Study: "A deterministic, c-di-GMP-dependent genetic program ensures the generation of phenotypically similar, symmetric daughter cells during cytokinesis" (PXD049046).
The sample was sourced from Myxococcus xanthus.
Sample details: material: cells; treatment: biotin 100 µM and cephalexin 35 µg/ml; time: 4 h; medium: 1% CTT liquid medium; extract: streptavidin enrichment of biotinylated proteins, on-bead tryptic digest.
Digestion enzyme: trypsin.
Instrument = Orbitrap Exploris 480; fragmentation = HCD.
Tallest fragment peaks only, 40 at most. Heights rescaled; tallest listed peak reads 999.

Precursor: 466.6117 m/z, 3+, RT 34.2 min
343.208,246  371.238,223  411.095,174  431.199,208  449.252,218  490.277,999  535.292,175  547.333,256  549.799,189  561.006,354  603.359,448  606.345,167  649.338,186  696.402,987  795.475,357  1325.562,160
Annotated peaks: y3 (343.208), b3 (371.238), y4 (490.277), y5 (603.359), b6 (696.402), b7 (795.475)
Peptide call: TRLPLDVLFAPR (confidence 90%)
Monoisotopic mass: 1396.8191 Da | Error: -4.1 ppm | Cleavages seen: 5 of 11 | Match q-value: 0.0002 | Measured neutral mass: 1396.813 Da